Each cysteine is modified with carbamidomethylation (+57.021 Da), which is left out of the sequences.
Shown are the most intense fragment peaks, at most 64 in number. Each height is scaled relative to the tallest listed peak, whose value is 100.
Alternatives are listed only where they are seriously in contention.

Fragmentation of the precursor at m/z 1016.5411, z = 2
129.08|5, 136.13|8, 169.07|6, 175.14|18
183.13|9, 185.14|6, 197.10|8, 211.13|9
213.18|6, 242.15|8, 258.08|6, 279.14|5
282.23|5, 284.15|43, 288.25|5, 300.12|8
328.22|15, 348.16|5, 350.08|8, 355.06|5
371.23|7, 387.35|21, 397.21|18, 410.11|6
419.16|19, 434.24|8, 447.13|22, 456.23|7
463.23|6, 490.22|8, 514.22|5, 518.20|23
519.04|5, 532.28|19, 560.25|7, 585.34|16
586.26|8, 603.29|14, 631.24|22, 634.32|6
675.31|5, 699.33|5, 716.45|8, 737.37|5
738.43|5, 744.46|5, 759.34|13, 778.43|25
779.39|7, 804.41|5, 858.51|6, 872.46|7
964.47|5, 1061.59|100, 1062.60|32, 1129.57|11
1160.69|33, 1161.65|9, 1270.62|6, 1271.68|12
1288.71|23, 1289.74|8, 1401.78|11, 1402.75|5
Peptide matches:
1) LPADYALQVPADYIDVLR (prob. 99%)
Chemical formula: C94H146N22O28; Calculated monoisotopic mass: 2031.0677 Da; Precursor error: -0.0 ppm; Explained intensity: 57%; Taxon: Mycolicibacterium smegmatis; Stretches of unproven order: L1-P2, A11-D12, Y13-D15
Fragment ions: 136.13 = Y immonium, 175.14 = y1, 183.13 = a2, 211.13 = b2, 282.23 = b3, 288.25 = y2, 387.35 = y3, 397.21 = b4, 532.28 = a5, 560.25 = b5, 603.29 = a6, 631.24 = b6, 716.45 = a7, 744.46 = b7, 778.43 = y6, 779.39 = y6 M+1, 872.46 = b8, 964.47 = y8, 1061.59 = y9, 1062.60 = y9 M+1, 1160.69 = y10, 1161.65 = y10 M+1, 1270.62 = y11-H2O, 1271.68 = y11-NH3, 1288.71 = y11, 1289.74 = y11 M+1, 1401.78 = y12, 1402.75 = y12 M+1

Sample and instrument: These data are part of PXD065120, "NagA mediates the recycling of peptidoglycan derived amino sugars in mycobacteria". Species of origin: Mycolicibacterium smegmatis. The sample: material: whole cells; medium: Middlebrook 7H9; time: mid-exponential phase (OD600 0.8); genotype: nagA deletion mutant. The protease here was trypsin. The instrument used was Orbitrap Fusion. Fragment m/z values are accurate only to about 0.5.